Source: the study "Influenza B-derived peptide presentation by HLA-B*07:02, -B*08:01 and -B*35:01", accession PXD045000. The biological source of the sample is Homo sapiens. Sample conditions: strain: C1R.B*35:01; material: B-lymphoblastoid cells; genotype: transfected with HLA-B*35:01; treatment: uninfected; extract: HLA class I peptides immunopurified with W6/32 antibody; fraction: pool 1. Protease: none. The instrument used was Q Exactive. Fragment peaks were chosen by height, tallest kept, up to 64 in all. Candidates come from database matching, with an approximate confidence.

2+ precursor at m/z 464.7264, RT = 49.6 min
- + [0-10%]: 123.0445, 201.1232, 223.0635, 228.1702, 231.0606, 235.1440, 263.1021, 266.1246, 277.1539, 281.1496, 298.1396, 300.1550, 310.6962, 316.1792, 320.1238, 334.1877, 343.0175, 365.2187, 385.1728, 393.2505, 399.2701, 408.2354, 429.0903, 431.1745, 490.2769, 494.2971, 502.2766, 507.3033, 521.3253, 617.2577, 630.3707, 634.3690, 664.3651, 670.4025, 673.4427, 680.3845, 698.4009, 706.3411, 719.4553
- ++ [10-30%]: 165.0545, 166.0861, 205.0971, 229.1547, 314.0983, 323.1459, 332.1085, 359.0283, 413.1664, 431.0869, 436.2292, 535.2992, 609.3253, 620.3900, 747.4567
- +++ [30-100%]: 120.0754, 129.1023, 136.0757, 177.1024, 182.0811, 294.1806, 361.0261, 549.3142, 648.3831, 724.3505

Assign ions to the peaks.
- y1 +F, 166.0861
- y2 +K, 294.1806
- y3 +V, 393.2505
- y4 +T, 494.2971
- y5 +D, 609.3253
- y6 +D, 724.3505
- b2 +GF, 205.0971
- b3 +D, 320.1238
- y2-NH3, 277.1539
- y6-H2O, 706.3411
- b6-H2O, 617.2577
- a2, 177.1024
- internal-DDT-H2O, 314.0983
- internal-DDT, 332.1085
- internal-DDTV, 431.1745

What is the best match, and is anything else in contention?
GFDDTVKF (confidence 99%)

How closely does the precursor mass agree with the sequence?
The mass error is +4.8 ppm, as the calculated m/z is 464.7242.